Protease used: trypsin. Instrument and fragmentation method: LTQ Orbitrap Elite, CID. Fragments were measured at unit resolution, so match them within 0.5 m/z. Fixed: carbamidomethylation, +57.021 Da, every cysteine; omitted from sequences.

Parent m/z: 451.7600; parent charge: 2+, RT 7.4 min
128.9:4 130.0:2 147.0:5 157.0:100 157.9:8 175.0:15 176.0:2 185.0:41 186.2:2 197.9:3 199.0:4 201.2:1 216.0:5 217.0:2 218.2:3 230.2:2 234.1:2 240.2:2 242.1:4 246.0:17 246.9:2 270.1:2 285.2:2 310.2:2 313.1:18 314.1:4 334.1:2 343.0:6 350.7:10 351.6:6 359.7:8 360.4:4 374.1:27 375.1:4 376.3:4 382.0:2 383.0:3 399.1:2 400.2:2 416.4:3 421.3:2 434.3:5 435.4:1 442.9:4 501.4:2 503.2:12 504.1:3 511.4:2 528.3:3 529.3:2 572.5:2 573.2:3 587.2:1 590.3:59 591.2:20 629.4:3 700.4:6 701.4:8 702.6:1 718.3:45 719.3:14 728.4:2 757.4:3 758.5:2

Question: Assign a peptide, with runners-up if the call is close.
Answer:
1. AIQSEKAR: 99%

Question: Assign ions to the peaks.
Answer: 157.0: a2 | 175.0: y1 | 185.0: b2 | 246.0: y2 | 313.1: b3 | 350.7: y6-H2O++ | 359.7: y6++ | 374.1: y3 | 375.1: y3 isotope | 383.0: b4-NH3 | 503.2: y4 | 504.1: y4 isotope | 573.2: y5-NH3 | 590.3: y5 | 591.2: y5 isotope | 718.3: y6 | 719.3: y6 isotope

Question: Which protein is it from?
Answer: Small ribosomal subunit protein bS20 (rpsT, P0A7U9), residues 11 to 18.

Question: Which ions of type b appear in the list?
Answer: b2 and b3.

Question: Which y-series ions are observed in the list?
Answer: y1, y2, y3, y4, y5 and y6.

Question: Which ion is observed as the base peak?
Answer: Ion a2 is the peak at m/z 157.0: the first 2 residues (AI), charge 1+, minus CO.